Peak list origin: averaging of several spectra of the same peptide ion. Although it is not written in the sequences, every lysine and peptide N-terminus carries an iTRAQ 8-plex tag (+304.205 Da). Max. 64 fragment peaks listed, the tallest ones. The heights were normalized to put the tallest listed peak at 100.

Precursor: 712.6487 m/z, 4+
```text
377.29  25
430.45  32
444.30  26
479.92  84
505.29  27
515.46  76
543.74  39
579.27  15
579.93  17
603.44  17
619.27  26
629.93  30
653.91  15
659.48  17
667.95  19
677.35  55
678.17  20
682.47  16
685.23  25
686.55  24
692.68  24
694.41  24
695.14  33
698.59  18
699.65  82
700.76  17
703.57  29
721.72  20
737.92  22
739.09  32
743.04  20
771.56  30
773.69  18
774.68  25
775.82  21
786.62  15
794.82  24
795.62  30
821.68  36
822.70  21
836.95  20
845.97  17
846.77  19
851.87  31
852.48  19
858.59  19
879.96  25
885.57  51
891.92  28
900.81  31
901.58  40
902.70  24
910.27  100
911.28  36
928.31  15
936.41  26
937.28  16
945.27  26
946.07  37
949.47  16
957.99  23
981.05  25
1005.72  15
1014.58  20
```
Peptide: SIPTAIAAGATLAVTSALIDSGGQTTR
Confidence: 99%
Monoisotopic mass: 2846.5656 Da | Share of listed intensity explained: 23% | Cleavages seen: 9 of 26 | Protein match: Outer envelope pore protein 16-3, chloroplastic/mitochondrial (OEP163, O48528) | Residues: 113-139 | Organism: Arabidopsis thaliana | Order not fixed by the main ion series: S1-A5, G9-A10, A13-V14, T15-S21, G22-Q24, T25-R27
Ion assignments:
```text
377.29  25 "y(3)+"
430.45  32 "unknown"
444.30  26 "unknown"
479.92  84 "unknown"
505.29  27 "y(4)+ or b(2)+"
515.46  76 "unknown"
543.74  39 "unknown"
579.27  15 "unknown"
579.93  17 "unknown"
603.44  17 "unknown"
619.27  26 "y(6)+"
629.93  30 "unknown"
653.91  15 "y(13)++"
659.48  17 "unknown"
667.95  19 "unknown"
677.35  55 "unknown"
678.17  20 "unknown"
682.47  16 "unknown"
685.23  25 "unknown"
686.55  24 "unknown"
692.68  24 "unknown"
694.41  24 "unknown"
695.14  33 "unknown"
698.59  18 "unknown"
699.65  82 "unknown"
700.76  17 "unknown"
703.57  29 "y(14)++ or b(4)+"
721.72  20 "unknown"
737.92  22 "unknown"
739.09  32 "y(15)++"
743.04  20 "unknown"
771.56  30 "b(14)++"
773.69  18 "unknown"
774.68  25 "b(5)+"
775.82  21 "unknown"
786.62  15 "unknown"
794.82  24 "unknown"
795.62  30 "y(16)++"
821.68  36 "y(8)+ or b(15)++"
822.70  21 "unknown"
836.95  20 "unknown"
845.97  17 "y(17)++"
846.77  19 "unknown"
851.87  31 "unknown"
852.48  19 "unknown"
858.59  19 "unknown"
879.96  25 "unknown"
885.57  51 "unknown"
891.92  28 "unknown"
900.81  31 "unknown"
901.58  40 "unknown"
902.70  24 "unknown"
910.27  100 "y(19)++"
911.28  36 "unknown"
928.31  15 "unknown"
936.41  26 "unknown"
937.28  16 "unknown"
945.27  26 "unknown"
946.07  37 "unknown"
949.47  16 "unknown"
957.99  23 "unknown"
981.05  25 "y(21)++"
1005.72  15 "unknown"
1014.58  20 "unknown"
```

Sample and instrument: Sampled organism(s): Arabidopsis thaliana. Frag. method: CID. Fragment m/z values are accurate only to about 0.5.